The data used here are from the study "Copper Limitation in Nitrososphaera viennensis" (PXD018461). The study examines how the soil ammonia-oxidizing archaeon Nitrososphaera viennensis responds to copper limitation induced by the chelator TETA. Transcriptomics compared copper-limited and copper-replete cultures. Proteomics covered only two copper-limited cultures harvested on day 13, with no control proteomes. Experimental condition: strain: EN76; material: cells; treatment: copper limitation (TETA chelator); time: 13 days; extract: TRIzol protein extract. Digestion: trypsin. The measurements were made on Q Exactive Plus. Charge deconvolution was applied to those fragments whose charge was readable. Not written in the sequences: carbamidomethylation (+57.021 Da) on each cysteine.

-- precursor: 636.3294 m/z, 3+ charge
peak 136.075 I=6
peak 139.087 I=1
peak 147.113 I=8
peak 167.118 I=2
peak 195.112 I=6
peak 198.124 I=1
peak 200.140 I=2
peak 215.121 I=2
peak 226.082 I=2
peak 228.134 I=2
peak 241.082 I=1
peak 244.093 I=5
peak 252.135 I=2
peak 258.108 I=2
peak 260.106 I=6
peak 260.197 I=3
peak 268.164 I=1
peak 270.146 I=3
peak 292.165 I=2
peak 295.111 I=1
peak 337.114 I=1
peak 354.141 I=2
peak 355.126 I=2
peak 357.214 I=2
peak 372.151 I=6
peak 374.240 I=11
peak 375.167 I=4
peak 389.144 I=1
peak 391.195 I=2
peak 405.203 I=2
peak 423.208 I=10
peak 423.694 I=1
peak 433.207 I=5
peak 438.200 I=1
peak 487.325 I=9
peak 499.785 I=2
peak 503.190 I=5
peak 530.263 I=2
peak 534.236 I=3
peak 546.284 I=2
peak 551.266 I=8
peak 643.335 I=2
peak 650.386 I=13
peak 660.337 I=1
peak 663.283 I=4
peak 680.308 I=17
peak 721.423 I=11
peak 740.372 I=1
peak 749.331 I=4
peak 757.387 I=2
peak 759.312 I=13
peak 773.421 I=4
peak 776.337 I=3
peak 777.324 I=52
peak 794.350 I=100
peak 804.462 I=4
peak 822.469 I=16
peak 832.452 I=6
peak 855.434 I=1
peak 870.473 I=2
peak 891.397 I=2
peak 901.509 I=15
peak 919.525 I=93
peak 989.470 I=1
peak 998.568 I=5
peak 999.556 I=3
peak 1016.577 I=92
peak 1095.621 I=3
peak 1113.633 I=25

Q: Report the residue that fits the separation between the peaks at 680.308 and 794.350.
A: gap=114.042; residue=asparagine (N); residue mass=114.043

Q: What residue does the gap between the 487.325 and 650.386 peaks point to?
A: It works out to 163.061, which fits tyrosine (Y) (residue mass 163.063).

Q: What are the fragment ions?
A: 147.113 = y(1), 260.197 = y(2), 374.240 = y(3), 487.325 = y(4), 650.386 = y(5), 721.423 = y(6), 822.469 = y(7), 919.525 = y(8), 1016.577 = y(9), 1113.633 = y(10), 292.165 = b(2), 423.208 = b(3), 551.266 = b(4), 680.308 = b(5), 794.350 = b(6), 891.397 = b(7), 357.214 = y(3)-NH3, 804.462 = y(7)-H2O, 901.509 = y(8)-H2O, 998.568 = y(9)-H2O, 999.556 = y(9)-NH3, 499.785 = y(9)-H2O^2, 1095.621 = y(10)-H2O, 534.236 = b(4)-NH3, 663.283 = b(5)-NH3, 776.337 = b(6)-H2O, 777.324 = b(6)-NH3, 167.118 = int(PP-CO), 195.112 = int(PP), 200.140 = int(LN-CO), 226.082 = int(EN-H2O), 228.134 = int(LN), 244.093 = int(EN), 252.135 = int(PTA-H2O), 258.108 = int(QE), 260.106 = int(MQ), 270.146 = int(PTA), 295.111 = int(YM), 354.141 = int(QEN-H2O), 372.151 = int(QEN), 391.195 = int(YLN), 433.207 = int(PTAY), 438.200 = int(ENPP), 503.190 = int(MQEN), 530.263 = int(PPTAY), 660.337 = int(PTAYLN), 136.075 = imm Y

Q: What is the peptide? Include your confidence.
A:
1. KYMQENPPPTAYLNLK - 99%